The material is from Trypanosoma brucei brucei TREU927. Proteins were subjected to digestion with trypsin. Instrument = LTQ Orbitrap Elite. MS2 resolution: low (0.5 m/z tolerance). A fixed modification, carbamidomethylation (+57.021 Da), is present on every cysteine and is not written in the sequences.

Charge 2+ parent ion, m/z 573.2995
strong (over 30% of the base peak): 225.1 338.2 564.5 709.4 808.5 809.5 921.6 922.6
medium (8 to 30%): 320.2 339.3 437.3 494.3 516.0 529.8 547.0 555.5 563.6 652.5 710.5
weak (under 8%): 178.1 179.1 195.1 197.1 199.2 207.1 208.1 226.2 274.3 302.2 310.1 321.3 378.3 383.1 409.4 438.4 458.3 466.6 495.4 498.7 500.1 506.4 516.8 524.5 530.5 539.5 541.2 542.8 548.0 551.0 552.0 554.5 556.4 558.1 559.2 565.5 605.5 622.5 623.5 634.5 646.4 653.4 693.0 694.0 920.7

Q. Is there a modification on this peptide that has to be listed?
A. No, none to report.

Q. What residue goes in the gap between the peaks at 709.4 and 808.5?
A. Taking the difference yields 99.1, in agreement with valine (V), residue mass 99.1.

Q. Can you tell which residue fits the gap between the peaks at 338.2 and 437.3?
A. Observed difference: 99.1. Matching residue: valine (V). Residue mass: 99.1.

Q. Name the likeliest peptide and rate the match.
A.
1. SHIVSQPSYK - near certain

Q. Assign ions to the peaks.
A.
y8	921.6
b2	225.1
y7	808.5
b3	338.2
y6	709.4
precursor-H2O(2+)	564.5
y8 13C	922.6
y7 13C	809.5
y4	494.3
b4	437.3
y9(2+)	529.8
y6 13C	710.5
b3-H2O	320.2
b6	652.5
y4 13C	495.4
b5-H2O	506.4
b2-H2O	207.1
a2	197.1
b4 13C	438.4
a4	409.4

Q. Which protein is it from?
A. AAA+ ATPase domain-containing protein (Tb06.2N9.620, Q584X8), residues 84 to 93.